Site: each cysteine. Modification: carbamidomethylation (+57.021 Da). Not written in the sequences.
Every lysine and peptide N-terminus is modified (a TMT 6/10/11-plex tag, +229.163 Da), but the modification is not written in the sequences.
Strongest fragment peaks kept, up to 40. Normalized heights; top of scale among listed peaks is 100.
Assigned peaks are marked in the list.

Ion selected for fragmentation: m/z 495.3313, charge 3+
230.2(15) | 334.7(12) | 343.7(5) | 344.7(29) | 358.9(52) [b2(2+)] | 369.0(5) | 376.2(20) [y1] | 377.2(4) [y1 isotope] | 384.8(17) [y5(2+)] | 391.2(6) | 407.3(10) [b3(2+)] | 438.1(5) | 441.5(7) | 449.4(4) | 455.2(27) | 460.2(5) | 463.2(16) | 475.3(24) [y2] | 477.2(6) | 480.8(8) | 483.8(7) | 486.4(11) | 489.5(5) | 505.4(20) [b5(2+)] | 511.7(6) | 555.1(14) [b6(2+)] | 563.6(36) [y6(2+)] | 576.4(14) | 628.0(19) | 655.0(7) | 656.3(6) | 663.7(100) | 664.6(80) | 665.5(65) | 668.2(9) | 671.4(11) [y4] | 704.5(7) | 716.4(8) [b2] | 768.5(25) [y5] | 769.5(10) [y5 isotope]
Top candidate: EKPPVVK, 0.98
Modifications: only the fixed ones; Calculated monoisotopic mass: 1482.9742 Da; Precursor error: -1.5 ppm; Bonds covered: 5 of 6; From protein: Centrosomal protein of 135 kDa (Cep135, Q6P5D4); Protein's organism: Mus musculus; Neutral mass: 1482.972 Da; Residues whose order the peaks leave open: P4-V5

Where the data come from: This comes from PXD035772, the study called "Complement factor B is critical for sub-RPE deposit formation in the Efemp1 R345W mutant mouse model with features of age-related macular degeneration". Material from Mus musculus was analysed. Digestion of the proteins employed trypsin. Instrument and fragmentation method: Orbitrap Fusion Lumos, CID. Fragment m/z values are accurate only to about 0.5.